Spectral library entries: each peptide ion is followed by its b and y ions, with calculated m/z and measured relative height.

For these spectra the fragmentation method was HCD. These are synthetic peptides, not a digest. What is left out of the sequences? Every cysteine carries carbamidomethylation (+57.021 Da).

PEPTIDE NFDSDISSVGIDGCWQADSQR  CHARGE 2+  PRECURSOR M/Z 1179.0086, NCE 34
175.119 57 y1
262.119 33 b2
377.146 18 b3
390.210 55 y3
464.178 9 b4
505.237 19 y4
576.274 24 y5
579.205 31 b5
692.289 9 b6
704.332 16 y6
890.411 10 y7
1107.464 76 y9
1222.491 46 y10
1335.575 11 y11
1392.596 100 y12
1491.665 25 y13
1578.697 19 y14
1665.729 34 y15
1778.813 11 y16

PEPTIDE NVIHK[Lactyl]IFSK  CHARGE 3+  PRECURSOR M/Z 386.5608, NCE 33
147.113 68 y1
191.110 7 y3^2
214.119 31 b2
234.145 81 y2
381.213 62 y3
416.240 100 y6^2
472.782 9 y7^2
494.297 12 y4
694.413 46 y5
831.472 13 y6

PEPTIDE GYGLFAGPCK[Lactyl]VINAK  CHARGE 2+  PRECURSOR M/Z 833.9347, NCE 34
147.113 20 y1
218.150 14 y2
221.092 34 b2
278.114 100 b3
332.193 31 y3
391.198 10 b4
445.277 36 y4
529.787 18 y9^2
538.266 3 b5
544.345 20 y5
744.461 13 y6
1058.566 35 y9
1335.677 10 b12

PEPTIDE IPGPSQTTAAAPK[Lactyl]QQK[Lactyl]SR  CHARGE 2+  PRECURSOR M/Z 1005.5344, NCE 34
175.119 20 y1
590.326 15 y4
948.992 32 y17^2
1015.553 100 y7
1086.590 55 y8
1157.627 42 y9
1228.664 33 y10
1329.712 36 y11
1430.760 39 y12
1558.818 16 y13